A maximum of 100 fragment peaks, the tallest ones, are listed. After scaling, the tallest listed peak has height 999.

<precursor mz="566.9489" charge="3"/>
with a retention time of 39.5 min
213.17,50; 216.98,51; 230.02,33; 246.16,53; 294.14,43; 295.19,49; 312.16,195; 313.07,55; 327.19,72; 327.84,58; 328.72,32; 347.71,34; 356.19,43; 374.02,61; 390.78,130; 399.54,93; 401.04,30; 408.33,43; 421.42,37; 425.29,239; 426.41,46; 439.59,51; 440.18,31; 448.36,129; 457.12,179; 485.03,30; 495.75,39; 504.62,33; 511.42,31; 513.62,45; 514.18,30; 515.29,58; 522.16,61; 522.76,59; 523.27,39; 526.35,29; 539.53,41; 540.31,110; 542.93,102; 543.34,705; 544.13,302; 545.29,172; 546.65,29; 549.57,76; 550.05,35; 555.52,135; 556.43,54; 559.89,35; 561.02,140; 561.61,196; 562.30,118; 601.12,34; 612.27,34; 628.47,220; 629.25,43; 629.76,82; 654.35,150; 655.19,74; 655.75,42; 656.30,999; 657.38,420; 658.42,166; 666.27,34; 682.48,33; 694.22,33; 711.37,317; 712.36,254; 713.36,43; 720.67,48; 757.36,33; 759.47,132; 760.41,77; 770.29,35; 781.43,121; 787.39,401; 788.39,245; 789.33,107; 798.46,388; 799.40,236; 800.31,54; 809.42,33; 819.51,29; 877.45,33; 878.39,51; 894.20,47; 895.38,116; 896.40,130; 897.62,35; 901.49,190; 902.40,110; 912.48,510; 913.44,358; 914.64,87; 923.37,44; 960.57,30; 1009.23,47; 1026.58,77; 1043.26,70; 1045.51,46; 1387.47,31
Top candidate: RGLSELMNSGNDIHR
Assignment confidence: very high, 99%
PTMs: none
Elemental formula: C68H115N25O24S
Mass error: -1.1 ppm
Intensity explained: 58%
Cleavages seen: 10 of 14
Neutral mass: 1697.825 Da
Stretches of unproven order: R1-L3, S4-E5, H14-R15
Peak annotations:
312.16: y2+
425.29: y3+
213.17: y3++
540.31: y4+
654.35: y5+
711.37: y6+
356.19: y6++
798.46: y7+
399.54: y7++
912.48: y8+
457.12: y8++
327.19: b3+
543.34: b5+
656.30: b6+
787.39: b7+
901.49: b8+
1045.51: b10+
295.19: y2-NH3+
390.78: y7-H2O++
895.38: y8-NH3+
561.02: precursor-H2O+++
426.41: y3+ M+1
655.19: y5+ M+1
657.38: b6+ M+1
788.39: b7+ M+1
799.40: y7+ M+1
902.40: b8+ M+1
913.44: y8+ M+1

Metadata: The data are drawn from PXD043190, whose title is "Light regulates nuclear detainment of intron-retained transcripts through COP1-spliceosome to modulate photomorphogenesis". Organism: Arabidopsis thaliana. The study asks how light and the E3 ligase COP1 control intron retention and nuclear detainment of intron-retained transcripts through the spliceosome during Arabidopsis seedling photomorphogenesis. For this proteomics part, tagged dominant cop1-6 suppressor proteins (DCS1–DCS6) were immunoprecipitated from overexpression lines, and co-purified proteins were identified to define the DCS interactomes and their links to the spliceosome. Proteins were cut into peptides with trypsin. Instrument used: Orbitrap Fusion. Fragmentation used: HCD. Fragment m/z values are accurate only to about 0.5.